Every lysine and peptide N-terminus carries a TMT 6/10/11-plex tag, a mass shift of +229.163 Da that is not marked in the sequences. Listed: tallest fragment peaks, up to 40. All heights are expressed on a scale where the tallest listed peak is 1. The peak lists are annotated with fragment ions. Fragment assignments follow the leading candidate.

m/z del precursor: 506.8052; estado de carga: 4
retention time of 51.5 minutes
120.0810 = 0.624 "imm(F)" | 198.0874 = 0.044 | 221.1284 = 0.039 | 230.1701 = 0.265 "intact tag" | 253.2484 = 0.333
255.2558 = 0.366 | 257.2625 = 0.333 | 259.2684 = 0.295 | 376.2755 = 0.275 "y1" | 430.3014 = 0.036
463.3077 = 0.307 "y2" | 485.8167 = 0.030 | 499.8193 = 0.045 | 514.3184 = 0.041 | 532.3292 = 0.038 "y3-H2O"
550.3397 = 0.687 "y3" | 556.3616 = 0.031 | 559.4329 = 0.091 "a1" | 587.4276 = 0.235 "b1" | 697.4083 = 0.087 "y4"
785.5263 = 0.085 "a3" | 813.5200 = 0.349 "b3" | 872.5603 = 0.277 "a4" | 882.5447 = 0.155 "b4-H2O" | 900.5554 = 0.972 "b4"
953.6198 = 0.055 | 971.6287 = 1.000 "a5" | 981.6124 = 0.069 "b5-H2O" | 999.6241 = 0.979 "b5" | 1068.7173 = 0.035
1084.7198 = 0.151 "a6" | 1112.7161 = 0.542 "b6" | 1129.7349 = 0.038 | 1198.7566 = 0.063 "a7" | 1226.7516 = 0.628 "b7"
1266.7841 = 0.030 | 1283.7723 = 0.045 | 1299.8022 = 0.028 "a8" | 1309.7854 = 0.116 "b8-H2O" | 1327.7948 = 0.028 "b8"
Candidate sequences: {"KPESVLNTFSSK": "99%"}
Modified residues: only the fixed ones
Molecular formula: C83[13C]12H157N18[15N]3O26
Calculated mass: 2023.1922 Da
Precursor error: -0.3 ppm
Bond coverage: 10 of 11
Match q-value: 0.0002
From protein: p54 protein (p54, O49927)
Neutral mass: 2023.192 Da
Residues whose order the peaks leave open: P2-E3

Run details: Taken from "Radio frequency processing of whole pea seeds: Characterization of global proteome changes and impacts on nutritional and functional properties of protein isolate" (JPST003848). Sample origin: Lathyrus oleraceus subsp. oleraceus. Digestion of the proteins employed trypsin. Source instrument: Q Exactive.